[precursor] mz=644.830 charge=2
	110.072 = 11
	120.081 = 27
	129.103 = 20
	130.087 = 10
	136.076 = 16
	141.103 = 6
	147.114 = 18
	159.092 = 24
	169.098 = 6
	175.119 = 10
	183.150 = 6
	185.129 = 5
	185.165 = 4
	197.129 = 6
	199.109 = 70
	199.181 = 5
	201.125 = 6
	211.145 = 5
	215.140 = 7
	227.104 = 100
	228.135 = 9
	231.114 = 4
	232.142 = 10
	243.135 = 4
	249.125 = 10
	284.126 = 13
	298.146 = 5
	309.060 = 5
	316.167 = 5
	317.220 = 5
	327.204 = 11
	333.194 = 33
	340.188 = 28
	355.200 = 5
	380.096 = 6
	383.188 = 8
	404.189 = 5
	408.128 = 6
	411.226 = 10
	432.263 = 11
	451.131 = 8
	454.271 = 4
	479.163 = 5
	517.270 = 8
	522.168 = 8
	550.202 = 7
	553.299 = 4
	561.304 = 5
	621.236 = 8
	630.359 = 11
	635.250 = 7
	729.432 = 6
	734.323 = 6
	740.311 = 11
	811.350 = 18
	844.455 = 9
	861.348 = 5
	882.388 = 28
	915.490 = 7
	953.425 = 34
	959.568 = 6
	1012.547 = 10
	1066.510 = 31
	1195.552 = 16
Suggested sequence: EFPADVILGDGR (90%)
Matched intensity: 14%
Bonds covered: 9 of 11
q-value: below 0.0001
Measured neutral mass: 1287.645 Da
Peak assignments: immonium F = 120.08; y1 = 175.12; y2 = 232.14; a2 = 249.13; y4 = 404.19; y5 = 517.27; y6 = 630.36; y7 = 729.43; y8 = 844.46; y9 = 915.49; y10 = 1012.55

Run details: The proteins underwent trypsin digestion. Fragmentation by HCD.